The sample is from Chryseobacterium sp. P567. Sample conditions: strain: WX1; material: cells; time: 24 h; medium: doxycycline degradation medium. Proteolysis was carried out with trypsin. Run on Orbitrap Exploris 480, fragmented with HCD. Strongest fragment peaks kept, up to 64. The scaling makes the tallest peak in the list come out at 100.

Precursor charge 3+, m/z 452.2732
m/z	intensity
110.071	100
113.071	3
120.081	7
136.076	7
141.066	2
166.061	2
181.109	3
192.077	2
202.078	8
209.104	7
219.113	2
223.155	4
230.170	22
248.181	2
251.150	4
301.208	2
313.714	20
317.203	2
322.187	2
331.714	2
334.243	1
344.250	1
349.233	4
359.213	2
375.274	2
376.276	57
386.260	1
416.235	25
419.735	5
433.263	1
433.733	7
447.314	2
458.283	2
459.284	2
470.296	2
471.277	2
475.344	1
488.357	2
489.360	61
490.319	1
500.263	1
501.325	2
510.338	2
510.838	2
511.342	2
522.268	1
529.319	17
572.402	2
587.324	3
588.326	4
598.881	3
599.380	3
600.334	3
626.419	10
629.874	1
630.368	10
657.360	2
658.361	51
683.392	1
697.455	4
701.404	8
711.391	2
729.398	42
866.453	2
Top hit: [+229.1629]-ADLEAHLK[+229.1629], probability 99%
PTMs: a TMT 6/10/11-plex tag on the N-terminus and a TMT 6/10/11-plex tag on K8
Formula: C55[13C]8H105N13[15N]2O17
Precursor mass error: -3.3 ppm
Backbone bonds with an ion: 7 of 7
Precursor neutral mass: 1353.798 Da
Residues the ladder does not order: none
Peak assignments:
110.071,immonium H
489.360,y2
376.276,y1
658.361,b4
729.398,b5
416.235,b2
230.170,whole tag
313.714,y3^2
529.319,b3
626.419,y3
630.368,a4
701.404,a5
209.104,int. AH
433.733,b6^2
223.155,int. HL-28
349.233,y4^2
251.150,int. HL
697.455,y4
181.109,int. AH-28
301.208,b1
711.391,b5-18
322.187,int. AHL
501.325,a3
470.296,y6^2
866.453,b6